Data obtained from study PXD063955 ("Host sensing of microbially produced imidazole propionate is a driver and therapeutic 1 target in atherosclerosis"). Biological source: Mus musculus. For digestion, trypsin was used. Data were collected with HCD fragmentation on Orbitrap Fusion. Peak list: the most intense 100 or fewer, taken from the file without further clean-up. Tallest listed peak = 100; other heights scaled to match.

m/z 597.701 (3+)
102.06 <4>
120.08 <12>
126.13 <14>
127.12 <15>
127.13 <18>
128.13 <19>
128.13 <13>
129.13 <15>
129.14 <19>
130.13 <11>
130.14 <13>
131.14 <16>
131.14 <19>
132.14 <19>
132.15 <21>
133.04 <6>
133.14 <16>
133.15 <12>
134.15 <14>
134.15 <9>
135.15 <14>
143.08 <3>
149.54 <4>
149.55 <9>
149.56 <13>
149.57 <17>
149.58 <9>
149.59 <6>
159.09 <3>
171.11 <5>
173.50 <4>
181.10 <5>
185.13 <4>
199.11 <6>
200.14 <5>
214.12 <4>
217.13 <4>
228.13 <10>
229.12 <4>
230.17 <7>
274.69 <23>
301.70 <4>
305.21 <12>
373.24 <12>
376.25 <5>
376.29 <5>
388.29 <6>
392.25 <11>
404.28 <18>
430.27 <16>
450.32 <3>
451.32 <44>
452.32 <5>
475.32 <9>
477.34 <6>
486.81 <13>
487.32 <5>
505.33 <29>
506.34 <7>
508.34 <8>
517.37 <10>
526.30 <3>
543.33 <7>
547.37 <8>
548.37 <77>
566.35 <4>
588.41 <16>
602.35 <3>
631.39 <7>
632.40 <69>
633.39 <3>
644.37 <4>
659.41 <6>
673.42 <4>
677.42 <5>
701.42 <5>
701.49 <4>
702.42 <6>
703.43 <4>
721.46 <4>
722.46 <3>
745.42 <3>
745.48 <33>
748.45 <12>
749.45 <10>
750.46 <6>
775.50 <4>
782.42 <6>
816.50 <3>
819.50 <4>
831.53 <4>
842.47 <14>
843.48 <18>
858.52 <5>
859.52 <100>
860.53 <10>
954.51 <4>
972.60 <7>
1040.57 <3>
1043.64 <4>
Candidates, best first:
1) [+304.2071]-VLDINLAAEPK[+304.2071] (confident)
Modifications: a TMTpro tag on the N-terminus and a TMTpro tag on K11; Molecular formula: C69[13C]14H141N15[15N]4O23; Matched intensity: 66%; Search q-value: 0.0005; Protein match: Heterogeneous nuclear ribonucleoproteins C1/C2 (Hnrnpc, Q9Z204); Position in protein: 79-89; Peptide ends: one end was not made by the enzyme; Order not shown by the fragments: none
Assigned peaks:
451.32 y1
548.37 y2
274.69 y2 2+
677.42 y3
748.45 y4
819.50 y5
404.28 b1
517.37 b2
632.40 b3
745.48 b4
859.52 b5
972.60 b6
1043.64 b7
659.41 y3-H2O
376.29 a1
831.53 a5
143.08 int AA
185.13 int LA
200.14 int IN-CO
228.13 int IN
229.12 int LD
102.06 imm. E
305.21 whole tag
126.13 reporter ion
127.12 reporter ion
127.13 reporter ion
128.13 reporter ion
128.13 reporter ion
129.13 reporter ion
129.14 reporter ion
130.13 reporter ion
130.14 reporter ion
131.14 reporter ion
131.14 reporter ion
132.14 reporter ion
132.15 reporter ion
133.14 reporter ion
133.15 reporter ion
134.15 reporter ion
134.15 reporter ion
135.15 reporter ion
452.32 y1 M+1
749.45 y4 M+1
750.46 y4 M+2
860.53 b5 M+1